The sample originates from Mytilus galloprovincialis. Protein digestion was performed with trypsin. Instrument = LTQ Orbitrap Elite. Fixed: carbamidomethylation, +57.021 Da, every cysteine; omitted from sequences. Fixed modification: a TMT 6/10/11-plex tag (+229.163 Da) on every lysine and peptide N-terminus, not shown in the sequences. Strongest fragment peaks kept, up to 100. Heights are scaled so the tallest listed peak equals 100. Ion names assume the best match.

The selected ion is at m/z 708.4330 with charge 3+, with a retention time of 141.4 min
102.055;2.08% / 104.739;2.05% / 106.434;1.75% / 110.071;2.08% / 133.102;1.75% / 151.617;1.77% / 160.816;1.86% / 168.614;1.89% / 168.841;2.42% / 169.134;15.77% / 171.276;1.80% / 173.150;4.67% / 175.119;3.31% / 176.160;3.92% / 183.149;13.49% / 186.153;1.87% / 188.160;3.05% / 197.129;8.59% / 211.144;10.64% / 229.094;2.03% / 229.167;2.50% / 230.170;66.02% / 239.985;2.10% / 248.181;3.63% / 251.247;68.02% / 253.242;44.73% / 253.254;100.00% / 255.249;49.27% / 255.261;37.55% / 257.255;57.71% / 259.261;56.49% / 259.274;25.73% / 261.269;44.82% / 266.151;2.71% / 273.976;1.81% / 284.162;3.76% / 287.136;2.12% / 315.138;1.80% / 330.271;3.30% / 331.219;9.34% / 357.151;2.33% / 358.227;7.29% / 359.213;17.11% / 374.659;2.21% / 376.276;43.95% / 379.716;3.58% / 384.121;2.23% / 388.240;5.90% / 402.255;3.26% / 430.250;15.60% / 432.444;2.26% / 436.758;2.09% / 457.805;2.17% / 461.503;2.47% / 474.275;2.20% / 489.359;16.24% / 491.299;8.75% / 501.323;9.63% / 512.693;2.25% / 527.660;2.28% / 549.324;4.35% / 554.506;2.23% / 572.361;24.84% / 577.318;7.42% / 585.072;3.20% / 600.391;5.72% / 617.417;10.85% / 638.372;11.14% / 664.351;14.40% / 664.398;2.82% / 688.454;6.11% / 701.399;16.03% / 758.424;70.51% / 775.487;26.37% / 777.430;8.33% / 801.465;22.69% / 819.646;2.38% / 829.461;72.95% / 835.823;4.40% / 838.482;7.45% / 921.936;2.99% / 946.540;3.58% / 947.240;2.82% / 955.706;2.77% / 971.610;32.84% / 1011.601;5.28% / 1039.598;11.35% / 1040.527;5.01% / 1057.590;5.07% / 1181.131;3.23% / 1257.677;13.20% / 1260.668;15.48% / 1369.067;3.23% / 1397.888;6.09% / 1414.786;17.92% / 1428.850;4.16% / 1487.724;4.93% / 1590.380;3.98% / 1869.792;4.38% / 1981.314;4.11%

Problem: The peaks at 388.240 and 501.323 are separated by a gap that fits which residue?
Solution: Peak-to-peak difference 113.083; matches leucine or isoleucine (L/I), residue mass 113.084.

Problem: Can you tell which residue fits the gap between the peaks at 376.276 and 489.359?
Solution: The step is 113.083; leucine or isoleucine (L/I) has residue mass 113.084 and matches it.

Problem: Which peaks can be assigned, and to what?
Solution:
* 376.276 = y1
* 489.359 = y2
* 617.417 = y3
* 688.454 = y4
* 775.487 = y5
* 971.610 = y7
* 388.240 = b2
* 501.323 = b3
* 572.361 = b4
* 701.399 = b5
* 758.424 = b6
* 829.461 = b7
* 1039.598 = b9
* 600.391 = y3-NH3
* 801.465 = a7
* 1011.601 = a9
* 266.151 = internal PVS-H2O
* 284.162 = internal PVS
* 287.136 = internal SAQ
* 102.055 = imm. E
* 230.170 = intact tag

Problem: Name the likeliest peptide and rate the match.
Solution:
  GTIAEGAPIIPVSAQLK (very high, 99%)

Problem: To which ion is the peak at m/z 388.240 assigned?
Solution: mz=388.240; ion=b2; description=the first 2 residues (GT), charge 1+

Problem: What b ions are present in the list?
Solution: b2, b3, b4, b5, b6, b7 and b9.

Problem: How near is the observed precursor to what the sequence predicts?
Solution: The calculated m/z comes out at 708.4329, for an error of +0.2 ppm.

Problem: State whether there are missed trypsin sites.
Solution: There are none.